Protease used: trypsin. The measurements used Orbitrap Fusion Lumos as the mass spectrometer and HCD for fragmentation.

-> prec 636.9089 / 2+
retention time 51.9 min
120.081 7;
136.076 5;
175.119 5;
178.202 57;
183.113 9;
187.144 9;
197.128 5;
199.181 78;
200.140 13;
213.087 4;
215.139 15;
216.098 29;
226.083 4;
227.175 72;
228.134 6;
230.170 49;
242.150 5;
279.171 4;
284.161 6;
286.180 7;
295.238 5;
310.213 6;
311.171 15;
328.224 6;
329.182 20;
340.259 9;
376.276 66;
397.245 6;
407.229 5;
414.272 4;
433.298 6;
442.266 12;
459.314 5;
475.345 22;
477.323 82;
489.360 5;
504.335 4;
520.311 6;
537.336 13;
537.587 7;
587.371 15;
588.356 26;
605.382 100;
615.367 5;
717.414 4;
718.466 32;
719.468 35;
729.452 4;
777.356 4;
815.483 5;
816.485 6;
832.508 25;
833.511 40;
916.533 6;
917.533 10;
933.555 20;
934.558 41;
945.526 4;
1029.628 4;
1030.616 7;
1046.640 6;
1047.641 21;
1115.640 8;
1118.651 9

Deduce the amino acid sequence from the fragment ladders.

The precursor ion at m/z 636.9089 carries charge 2+, so its neutral mass is 1271.803 Da.

From a start of water plus a proton (19.018), the y ions read from the C-terminal end:
y1 376.276: +357.258 = K(+229.16)
y2 477.323: +101.047 = T
y3 605.382: +128.059 = Q
y4 718.466: +113.084 = L/I
y5 832.508: +114.042 = N
y6 933.555: +101.047 = T
y7 1046.640: +113.085 = L/I
From the end of the y ladder to the whole peptide (MH+): 226.17 = tentatively L/I + L/I

b ions in order from the N-terminus, measured from a proton (1.007):
b2 227.175: +226.168 = tentatively L/I + L/I
b3 340.259: +113.084 = L/I

Putting the steps together: [gap 226.168]LTNLQTK[+229.1629]. This is not a full sequence. Mass does not tell L from I, so L stands for either.

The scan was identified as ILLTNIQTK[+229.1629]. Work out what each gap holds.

226.168 Da is IL, whose residues add up to 226.168.
Peptide mass: 1271.802 Da (calculated).

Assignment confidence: 0.99
Ions assigned: 376.276 is y1, 477.323 is y2, 605.382 is y3, 718.466 is y4, 832.508 is y5, 933.555 is y6, 1046.640 is y7, 227.175 is b2, 340.259 is b3, 459.314 is y2-H2O, 587.371 is y3-H2O, 588.356 is y3-NH3, 815.483 is y5-NH3, 916.533 is y6-NH3, 537.336 is b5-H2O, 199.181 is a2, 187.144 is internal-LT-CO, 197.128 is internal-LT-H2O, 200.140 is internal-NI-CO, 215.139 is internal-LT, 216.098 is internal-TN, 228.134 is internal-NI, 242.150 is internal-IQ, 310.213 is internal-LLT-H2O, 311.171 is internal-LTN-H2O, 328.224 is internal-LLT, 329.182 is internal-LTN, 442.266 is internal-LLTN, 230.170 is whole tag